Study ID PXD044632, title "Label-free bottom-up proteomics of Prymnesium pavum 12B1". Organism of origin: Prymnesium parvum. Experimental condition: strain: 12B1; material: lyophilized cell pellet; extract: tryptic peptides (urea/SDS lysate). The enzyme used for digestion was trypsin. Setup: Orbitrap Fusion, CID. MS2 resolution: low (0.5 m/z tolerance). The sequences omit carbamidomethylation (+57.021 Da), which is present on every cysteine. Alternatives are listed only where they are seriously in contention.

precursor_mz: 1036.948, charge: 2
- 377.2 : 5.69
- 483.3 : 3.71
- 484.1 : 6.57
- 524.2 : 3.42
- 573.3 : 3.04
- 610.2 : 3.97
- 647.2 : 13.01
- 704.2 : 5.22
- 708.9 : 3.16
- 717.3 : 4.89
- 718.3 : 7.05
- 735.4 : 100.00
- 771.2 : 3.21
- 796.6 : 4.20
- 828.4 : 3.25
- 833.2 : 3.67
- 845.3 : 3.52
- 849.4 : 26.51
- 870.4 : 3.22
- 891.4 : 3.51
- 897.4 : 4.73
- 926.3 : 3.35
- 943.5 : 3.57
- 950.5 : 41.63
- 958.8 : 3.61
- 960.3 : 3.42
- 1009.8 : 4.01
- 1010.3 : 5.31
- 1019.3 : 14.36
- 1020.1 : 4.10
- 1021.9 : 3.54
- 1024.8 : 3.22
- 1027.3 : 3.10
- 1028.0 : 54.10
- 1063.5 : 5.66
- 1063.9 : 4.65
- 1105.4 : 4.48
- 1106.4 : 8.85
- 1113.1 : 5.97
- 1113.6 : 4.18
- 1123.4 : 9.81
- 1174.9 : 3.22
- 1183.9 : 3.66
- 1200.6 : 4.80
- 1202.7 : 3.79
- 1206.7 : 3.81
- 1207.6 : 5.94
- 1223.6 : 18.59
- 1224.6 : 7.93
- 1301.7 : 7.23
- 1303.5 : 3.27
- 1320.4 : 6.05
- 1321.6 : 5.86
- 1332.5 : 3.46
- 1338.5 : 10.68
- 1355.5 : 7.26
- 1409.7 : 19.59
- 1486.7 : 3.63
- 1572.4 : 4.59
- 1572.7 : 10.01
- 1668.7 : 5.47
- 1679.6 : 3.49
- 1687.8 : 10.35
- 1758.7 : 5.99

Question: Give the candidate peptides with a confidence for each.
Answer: QWADYGECITNPNFMAR (almost certain)

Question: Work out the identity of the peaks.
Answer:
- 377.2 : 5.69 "y3"
- 483.3 : 3.71 "b4-H2O"
- 484.1 : 6.57 "?"
- 524.2 : 3.42 "y4"
- 573.3 : 3.04 "?"
- 610.2 : 3.97 "?"
- 647.2 : 13.01 "b5-NH3"
- 704.2 : 5.22 "b6-NH3"
- 708.9 : 3.16 "?"
- 717.3 : 4.89 "y6-H2O"
- 718.3 : 7.05 "y6-NH3"
- 735.4 : 100.00 "y6"
- 771.2 : 3.21 "?"
- 796.6 : 4.20 "?"
- 828.4 : 3.25 "?"
- 833.2 : 3.67 "?"
- 845.3 : 3.52 "?"
- 849.4 : 26.51 "y7"
- 870.4 : 3.22 "?"
- 891.4 : 3.51 "?"
- 897.4 : 4.73 "?"
- 926.3 : 3.35 "?"
- 943.5 : 3.57 "?"
- 950.5 : 41.63 "y8"
- 958.8 : 3.61 "?"
- 960.3 : 3.42 "?"
- 1009.8 : 4.01 "?"
- 1010.3 : 5.31 "b8"
- 1019.3 : 14.36 "?"
- 1020.1 : 4.10 "?"
- 1021.9 : 3.54 "?"
- 1024.8 : 3.22 "?"
- 1027.3 : 3.10 "?"
- 1028.0 : 54.10 "p-H2O^2"
- 1063.5 : 5.66 "y9"
- 1063.9 : 4.65 "?"
- 1105.4 : 4.48 "b9-H2O"
- 1106.4 : 8.85 "b9-NH3"
- 1113.1 : 5.97 "?"
- 1113.6 : 4.18 "?"
- 1123.4 : 9.81 "b9"
- 1174.9 : 3.22 "?"
- 1183.9 : 3.66 "?"
- 1200.6 : 4.80 "?"
- 1202.7 : 3.79 "?"
- 1206.7 : 3.81 "?"
- 1207.6 : 5.94 "b10-NH3"
- 1223.6 : 18.59 "y10"
- 1224.6 : 7.93 "?"
- 1301.7 : 7.23 "?"
- 1303.5 : 3.27 "?"
- 1320.4 : 6.05 "?"
- 1321.6 : 5.86 "?"
- 1332.5 : 3.46 "?"
- 1338.5 : 10.68 "b11"
- 1355.5 : 7.26 "?"
- 1409.7 : 19.59 "y12"
- 1486.7 : 3.63 "?"
- 1572.4 : 4.59 "?"
- 1572.7 : 10.01 "y13"
- 1668.7 : 5.47 "?"
- 1679.6 : 3.49 "b14-NH3"
- 1687.8 : 10.35 "y14"
- 1758.7 : 5.99 "y15"

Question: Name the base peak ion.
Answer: m/z: 735.4 | Ion: y6 | Description: the last 6 residues (PNFMAR), charge 1+

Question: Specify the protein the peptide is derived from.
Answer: ShKT domain-containing protein (AB1Y20_010898, A0AB34IT45), residues 181 to 197.

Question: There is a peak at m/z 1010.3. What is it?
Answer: The ion at m/z 1010.3 is b8, corresponding to the first 8 residues (QWADYGEC), charge 1+.